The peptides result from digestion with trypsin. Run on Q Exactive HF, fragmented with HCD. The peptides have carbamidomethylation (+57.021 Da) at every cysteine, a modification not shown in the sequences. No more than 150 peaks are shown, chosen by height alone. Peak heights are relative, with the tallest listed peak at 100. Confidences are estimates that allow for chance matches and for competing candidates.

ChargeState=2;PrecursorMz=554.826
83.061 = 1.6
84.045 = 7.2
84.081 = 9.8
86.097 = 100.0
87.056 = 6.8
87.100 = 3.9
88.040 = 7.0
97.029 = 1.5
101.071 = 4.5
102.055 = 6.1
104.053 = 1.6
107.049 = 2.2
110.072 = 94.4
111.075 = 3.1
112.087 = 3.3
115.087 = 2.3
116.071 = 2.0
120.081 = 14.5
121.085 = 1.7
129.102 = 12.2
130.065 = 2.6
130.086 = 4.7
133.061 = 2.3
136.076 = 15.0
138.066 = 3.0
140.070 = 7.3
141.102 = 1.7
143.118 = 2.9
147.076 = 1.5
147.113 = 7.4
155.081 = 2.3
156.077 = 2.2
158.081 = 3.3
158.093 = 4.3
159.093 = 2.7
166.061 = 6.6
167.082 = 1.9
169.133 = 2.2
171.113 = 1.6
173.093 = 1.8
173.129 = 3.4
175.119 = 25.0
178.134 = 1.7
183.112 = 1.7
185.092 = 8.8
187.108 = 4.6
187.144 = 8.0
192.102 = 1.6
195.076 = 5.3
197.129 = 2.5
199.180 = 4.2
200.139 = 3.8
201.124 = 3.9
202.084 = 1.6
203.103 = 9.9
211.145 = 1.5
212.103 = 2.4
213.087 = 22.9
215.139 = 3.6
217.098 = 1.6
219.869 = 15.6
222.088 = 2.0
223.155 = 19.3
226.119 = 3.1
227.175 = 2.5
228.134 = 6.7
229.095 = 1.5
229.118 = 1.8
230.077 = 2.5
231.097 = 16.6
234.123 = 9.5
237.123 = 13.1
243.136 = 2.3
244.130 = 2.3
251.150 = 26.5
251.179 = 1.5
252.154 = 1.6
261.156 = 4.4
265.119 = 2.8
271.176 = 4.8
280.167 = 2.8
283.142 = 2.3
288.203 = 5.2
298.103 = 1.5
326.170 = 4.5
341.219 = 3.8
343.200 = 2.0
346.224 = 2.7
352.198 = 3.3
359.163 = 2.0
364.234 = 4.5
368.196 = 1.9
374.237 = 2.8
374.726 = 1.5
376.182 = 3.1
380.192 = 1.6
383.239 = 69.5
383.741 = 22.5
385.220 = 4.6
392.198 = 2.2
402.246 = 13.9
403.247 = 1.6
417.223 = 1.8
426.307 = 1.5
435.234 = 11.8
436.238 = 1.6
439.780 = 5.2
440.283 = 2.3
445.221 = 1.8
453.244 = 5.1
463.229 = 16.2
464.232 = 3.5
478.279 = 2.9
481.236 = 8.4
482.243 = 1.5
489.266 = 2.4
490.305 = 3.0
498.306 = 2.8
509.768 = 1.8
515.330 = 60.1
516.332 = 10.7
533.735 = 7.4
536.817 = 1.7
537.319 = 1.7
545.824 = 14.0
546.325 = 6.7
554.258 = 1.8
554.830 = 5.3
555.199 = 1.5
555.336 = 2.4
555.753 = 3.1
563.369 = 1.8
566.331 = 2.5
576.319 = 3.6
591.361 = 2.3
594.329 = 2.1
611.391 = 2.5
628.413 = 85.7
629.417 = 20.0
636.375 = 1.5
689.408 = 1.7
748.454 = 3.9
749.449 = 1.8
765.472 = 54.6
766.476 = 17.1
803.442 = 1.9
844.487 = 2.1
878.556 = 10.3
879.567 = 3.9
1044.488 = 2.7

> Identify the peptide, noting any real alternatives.
* ETIHLLNIR	0.99

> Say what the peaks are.
y1 at 175.119; y2 at 288.203; y3 at 402.246; y4 at 515.330; y5 at 628.413; y6 at 765.472; y6^2+ at 383.239; y7 at 878.556; y7^2+ at 439.780; y8^2+ at 490.305; b2 at 231.097; b4 at 481.236; b5 at 594.329; y1-17 at 158.093; y2-17 at 271.176; y3-17 at 385.220; y4-17 at 498.306; y5-17 at 611.391; y6-17^2+ at 374.726; b2-18 at 213.087; b3-18 at 326.170; b4-18 at 463.229; b5-18 at 576.319; b7-18 at 803.442; a1 at 102.055; a2 at 203.103; a4 at 453.244; a5 at 566.331; precursor-18^2+ at 545.824; precursor^2+ at 554.830; int TI-28 at 187.144; int TI-18 at 197.129; int LL-28 at 199.180; int LN-28 at 200.139; int TI at 215.139; int IH-28 at 223.155; int LL at 227.175; int LN at 228.134; int IH at 251.150; int LLN at 341.219; int TIH at 352.198; int IHL at 364.234; int HLLN at 478.279; imm(E-18) at 84.045; imm(L/I) at 86.097; imm(N) at 87.056; imm(H) at 110.072; imm(R-17) at 112.087; imm(L/I) 13C at 87.100; imm(H) 13C at 111.075; int IH 13C at 252.154; y6^2+ 13C at 383.741; y3 13C at 403.247; y7^2+ 13C at 440.283; b4-18 13C at 464.232; b4 13C at 482.243; y4 13C at 516.332; precursor-18^2+ 13C at 546.325; precursor^2+ 13C at 555.336; y5 13C at 629.417; y6 13C at 766.476; y7 13C at 879.567

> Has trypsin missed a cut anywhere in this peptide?
It has none.